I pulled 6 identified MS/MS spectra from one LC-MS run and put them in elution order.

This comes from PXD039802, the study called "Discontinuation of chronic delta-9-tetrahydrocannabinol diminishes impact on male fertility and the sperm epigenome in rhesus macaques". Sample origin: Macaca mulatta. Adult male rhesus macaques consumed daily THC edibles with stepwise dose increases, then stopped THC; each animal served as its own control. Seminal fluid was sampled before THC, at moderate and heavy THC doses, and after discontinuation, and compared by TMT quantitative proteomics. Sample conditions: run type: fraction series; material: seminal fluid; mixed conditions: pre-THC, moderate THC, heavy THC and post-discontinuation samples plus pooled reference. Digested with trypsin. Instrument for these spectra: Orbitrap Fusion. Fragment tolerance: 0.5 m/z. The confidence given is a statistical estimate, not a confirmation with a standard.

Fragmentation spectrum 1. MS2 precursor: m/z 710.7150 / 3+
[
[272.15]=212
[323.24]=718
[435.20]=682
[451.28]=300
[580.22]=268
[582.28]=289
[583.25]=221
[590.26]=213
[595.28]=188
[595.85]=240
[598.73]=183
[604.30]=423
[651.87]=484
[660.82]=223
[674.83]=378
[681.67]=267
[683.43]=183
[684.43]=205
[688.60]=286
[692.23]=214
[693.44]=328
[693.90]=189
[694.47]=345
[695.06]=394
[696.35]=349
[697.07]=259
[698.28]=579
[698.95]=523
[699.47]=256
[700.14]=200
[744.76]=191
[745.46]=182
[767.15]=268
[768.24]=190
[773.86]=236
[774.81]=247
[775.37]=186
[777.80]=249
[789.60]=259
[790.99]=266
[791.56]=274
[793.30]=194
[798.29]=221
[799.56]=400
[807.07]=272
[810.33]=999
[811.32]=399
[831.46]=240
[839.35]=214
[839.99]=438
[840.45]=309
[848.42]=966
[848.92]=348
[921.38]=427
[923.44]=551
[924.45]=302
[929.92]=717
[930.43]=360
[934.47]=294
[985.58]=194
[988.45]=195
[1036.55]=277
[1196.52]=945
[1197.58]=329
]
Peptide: [TMTpro]-SGTVSVVC[Carbamidomethyl]LLNNFYPR (0.99)
Formula: C89[13C]7H153N23[15N]2O27S
Explained intensity: 46%
Observed mass: 2129.123 Da
Fragment matches:
y2 272.15
y3 435.20
y4 582.28
b9-H2O++ 595.28
y9++ 598.73
b9++ 604.30
b10-H2O++ 651.87
b10++ 660.82
y5 696.35
y11++ 698.28
b12++ 774.81
y13++ 790.99
y6-NH3 793.30
y6 810.33
y6 iso1 811.32
b13++ 848.42
y7 923.44
y7 iso1 924.45
b14++ 929.92
b7 934.47
y8 1036.55
y9 1196.52
y9 iso1 1197.58

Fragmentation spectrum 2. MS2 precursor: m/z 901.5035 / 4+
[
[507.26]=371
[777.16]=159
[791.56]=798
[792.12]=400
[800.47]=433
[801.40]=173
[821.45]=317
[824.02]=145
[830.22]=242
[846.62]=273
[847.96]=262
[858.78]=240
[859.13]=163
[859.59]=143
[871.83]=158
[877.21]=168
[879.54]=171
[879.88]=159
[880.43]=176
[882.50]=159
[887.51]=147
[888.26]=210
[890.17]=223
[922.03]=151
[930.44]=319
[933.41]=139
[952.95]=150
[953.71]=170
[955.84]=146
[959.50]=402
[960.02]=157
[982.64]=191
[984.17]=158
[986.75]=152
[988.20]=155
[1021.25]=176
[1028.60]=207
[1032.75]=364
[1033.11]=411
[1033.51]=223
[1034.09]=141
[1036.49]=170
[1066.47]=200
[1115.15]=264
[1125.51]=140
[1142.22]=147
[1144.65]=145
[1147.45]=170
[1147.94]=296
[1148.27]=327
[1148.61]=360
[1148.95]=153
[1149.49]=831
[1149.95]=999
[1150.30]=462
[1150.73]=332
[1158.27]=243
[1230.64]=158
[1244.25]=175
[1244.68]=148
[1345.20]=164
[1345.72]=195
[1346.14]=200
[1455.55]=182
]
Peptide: [TMTpro]-TTPPVLDSDGSYFLYSK[TMTpro]LTVDK[TMTpro]SR with an M+1 precursor (0.90)
Formula: C145[13C]21H264N32[15N]6O49
Explained intensity: 27%
Observed mass: 3601.985 Da (M+1 peak)
Fragment matches:
b2 507.26
y15+++ 791.56
b5 800.47
b5 iso1 801.40
y9++ 821.45
y11++ 959.50
b7 1028.60
y12++ 1033.11
y23+++ 1066.47
y13++ 1115.15
y14++ 1158.27
b9 1230.64
y16++ 1244.25
y18++ 1345.72

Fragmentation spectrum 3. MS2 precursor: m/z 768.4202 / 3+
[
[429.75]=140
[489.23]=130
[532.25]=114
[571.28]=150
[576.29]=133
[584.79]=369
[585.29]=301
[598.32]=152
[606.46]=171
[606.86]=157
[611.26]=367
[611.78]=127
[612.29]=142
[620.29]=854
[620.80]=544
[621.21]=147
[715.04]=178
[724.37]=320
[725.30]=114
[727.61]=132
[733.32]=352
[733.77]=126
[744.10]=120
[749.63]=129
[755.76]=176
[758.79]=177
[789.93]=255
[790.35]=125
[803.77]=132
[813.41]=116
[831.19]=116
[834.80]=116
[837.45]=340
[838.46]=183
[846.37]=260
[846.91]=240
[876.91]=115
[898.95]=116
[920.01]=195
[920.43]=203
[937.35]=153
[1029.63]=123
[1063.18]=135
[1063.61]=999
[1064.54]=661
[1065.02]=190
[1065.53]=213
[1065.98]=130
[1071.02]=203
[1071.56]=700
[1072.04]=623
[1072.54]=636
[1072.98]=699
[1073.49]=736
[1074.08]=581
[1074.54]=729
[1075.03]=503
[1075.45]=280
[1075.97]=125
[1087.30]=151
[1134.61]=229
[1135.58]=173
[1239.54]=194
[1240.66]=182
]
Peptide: [TMTpro]-RHPYFYAPELLFFAAR with an M+1 precursor (0.99)
Formula: C107[13C]7H161N25[15N]2O24
Explained intensity: 34%
Observed mass: 2302.239 Da (M+1 peak)
Fragment matches:
b4++ 429.75
y9++ 532.25
b6++ 584.79
b2 598.32
y5 611.26
b7++ 620.29
y6 724.37
y6 iso1 725.30
b9++ 733.32
b10++ 789.93
y7 837.45
y7 iso1 838.46
b11++ 846.37
b12++ 920.43
y9 1063.61
b15++ 1065.02
y10 1134.61
y10 iso1 1135.58
b7 1239.54
b7 iso1 1240.66

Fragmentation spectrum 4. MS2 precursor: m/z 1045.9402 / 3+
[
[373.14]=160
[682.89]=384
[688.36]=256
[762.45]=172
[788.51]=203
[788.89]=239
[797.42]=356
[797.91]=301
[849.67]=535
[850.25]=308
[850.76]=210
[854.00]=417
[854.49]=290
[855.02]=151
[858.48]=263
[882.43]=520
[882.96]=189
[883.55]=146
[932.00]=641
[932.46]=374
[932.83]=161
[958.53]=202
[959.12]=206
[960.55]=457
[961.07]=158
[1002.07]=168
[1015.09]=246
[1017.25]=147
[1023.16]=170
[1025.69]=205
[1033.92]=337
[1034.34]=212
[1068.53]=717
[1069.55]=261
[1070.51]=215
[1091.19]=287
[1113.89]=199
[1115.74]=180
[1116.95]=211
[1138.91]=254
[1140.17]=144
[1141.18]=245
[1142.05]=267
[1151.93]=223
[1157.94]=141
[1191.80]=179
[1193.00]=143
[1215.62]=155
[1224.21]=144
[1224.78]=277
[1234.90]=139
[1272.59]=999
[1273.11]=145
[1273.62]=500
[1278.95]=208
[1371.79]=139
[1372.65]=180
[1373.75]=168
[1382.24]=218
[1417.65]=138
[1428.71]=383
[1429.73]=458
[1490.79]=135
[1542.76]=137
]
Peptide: [TMTpro]-K[TMTpro]TLIANDGTALGVGFPIGITVDPTR with an M+1 precursor (0.90)
Formula: C129[13C]14H238N32[15N]4O41
Explained intensity: 42%
Observed mass: 3134.799 Da (M+1 peak)
Fragment matches:
y3 373.14
b7++ 682.89
y6 688.36
y15-H2O++ or b9++ 762.45
b10++ 797.42
b11++ 854.00
y8 858.48
b12++ 882.43
b13++ 932.00
b14++ 960.55
b15++ 1033.92
y10 1068.53
y10 iso1 1069.55
y23-H2O++ 1140.17
y11 1215.62
b19++ 1224.21
y12 1272.59
y13 1371.79
b22++ 1382.24
y14 1428.71

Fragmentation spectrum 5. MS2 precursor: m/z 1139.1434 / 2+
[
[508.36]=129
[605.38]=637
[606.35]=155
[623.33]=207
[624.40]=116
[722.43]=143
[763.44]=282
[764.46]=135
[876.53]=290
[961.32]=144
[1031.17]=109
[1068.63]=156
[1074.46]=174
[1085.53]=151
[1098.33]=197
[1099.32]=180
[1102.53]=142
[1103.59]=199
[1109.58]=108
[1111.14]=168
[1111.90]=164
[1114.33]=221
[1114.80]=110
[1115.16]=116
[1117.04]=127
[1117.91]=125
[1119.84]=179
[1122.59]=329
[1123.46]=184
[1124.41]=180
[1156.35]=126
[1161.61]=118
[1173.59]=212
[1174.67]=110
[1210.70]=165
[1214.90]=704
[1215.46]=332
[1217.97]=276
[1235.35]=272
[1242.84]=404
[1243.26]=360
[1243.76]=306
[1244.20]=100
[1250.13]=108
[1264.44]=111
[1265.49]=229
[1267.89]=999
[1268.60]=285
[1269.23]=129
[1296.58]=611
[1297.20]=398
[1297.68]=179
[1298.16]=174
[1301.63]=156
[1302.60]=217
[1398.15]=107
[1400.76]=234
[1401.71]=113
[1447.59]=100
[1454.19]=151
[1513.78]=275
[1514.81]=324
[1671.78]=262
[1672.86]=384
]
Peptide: [TMTpro]-YSSFGDLVQVLGTPGK[TMTpro] with an M+1 precursor (0.99)
Formula: C92[13C]14H168N20[15N]4O30
Explained intensity: 26%
Observed mass: 2276.272 Da (M+1 peak)
Fragment matches:
y2 508.36
y3 605.38
y3 iso1 606.35
y5 763.44
y5 iso1 764.46
y6 876.53
b6 961.32
b7 1074.46
y8 1103.59
b8 1173.59
b8 iso1 1174.67
b9 1301.63
b10 1400.76
b10 iso1 1401.71
b11 1513.78
b11 iso1 1514.81
b13 1671.78

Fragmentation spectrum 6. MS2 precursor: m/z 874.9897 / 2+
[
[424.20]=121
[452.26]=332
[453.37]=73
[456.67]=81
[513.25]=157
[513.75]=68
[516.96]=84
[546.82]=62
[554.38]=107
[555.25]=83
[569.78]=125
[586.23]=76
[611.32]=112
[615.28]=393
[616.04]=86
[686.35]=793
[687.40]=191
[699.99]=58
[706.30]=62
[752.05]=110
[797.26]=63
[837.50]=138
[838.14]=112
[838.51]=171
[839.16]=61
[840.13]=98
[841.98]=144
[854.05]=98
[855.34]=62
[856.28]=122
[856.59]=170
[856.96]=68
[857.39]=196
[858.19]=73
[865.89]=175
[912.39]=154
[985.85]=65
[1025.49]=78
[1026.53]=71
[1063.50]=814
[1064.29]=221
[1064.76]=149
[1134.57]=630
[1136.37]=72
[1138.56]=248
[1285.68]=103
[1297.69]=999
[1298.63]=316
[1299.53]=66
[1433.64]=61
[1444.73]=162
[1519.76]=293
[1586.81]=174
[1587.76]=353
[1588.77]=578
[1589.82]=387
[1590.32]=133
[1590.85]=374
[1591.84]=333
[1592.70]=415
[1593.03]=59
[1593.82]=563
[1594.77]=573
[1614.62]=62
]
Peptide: [TMTpro]-FYAPELLFFAAR (0.99)
Formula: C81[13C]7H126N16[15N]2O19
Explained intensity: 43%
Observed mass: 1747.965 Da
Fragment matches:
a1 424.20
b1 452.26
b1 iso1 453.37
y5 611.32
b2 615.28
b3 686.35
b3 iso1 687.40
y6-H2O 706.30
y7 837.50
p-H2O++ 865.89
b5 912.39
b6 1025.49
y9 1063.50
y10 1134.57
b7 1138.56
b8 1285.68
y11 1297.69
y11 iso1 1298.63